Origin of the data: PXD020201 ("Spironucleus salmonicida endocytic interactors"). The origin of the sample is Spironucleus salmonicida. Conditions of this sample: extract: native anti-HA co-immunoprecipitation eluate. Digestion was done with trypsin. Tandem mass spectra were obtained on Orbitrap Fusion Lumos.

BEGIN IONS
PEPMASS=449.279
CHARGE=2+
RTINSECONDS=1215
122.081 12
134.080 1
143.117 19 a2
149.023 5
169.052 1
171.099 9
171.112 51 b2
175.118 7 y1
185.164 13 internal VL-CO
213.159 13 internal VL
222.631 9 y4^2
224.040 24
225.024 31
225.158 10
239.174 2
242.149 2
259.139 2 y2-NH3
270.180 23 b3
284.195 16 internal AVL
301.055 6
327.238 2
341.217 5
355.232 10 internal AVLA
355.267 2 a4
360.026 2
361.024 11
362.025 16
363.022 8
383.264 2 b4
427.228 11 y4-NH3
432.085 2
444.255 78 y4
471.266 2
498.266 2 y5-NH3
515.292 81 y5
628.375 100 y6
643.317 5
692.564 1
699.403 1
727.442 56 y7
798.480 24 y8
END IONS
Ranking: {"VAVLAPATR": 0.99}
Modifications: none
Elemental formula: C40H72N12O11
Matched intensity: 77%
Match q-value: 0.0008
Protein match: FeFe-hydrogenase 6 (SS50377_10025, K7R8M7)
Protein positions: 159-167
Precursor neutral mass: 896.543 Da
Stretches of unproven order: P6-T8